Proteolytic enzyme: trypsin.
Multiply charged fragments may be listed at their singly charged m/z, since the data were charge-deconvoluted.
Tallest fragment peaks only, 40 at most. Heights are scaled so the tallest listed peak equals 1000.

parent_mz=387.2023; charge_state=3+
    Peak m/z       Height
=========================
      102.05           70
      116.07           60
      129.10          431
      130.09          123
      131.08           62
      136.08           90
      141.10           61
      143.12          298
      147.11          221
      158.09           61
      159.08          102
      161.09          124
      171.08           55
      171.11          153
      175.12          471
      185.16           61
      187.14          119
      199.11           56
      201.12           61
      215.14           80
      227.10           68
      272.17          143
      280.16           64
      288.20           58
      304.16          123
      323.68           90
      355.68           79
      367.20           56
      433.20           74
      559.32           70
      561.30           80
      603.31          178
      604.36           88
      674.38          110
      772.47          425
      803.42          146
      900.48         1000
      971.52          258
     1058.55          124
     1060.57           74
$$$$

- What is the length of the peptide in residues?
  10 residues.

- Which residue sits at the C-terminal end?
  R, arginine.

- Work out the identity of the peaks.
  175.12 y1, 304.16 y2, 433.20 y3, 561.30 y4, 674.38 y5, 803.42 y6, 900.48 y7, 971.52 y8, 1058.55 y9, 158.09 y1-NH3, 171.08 b2-H2O, 161.09 a2, 131.08 int. SA-CO, 159.08 int. SA, 199.11 int. PE-CO, 227.10 int. PE, 102.05 Imm-E

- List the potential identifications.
  TSAPELKEER [99%]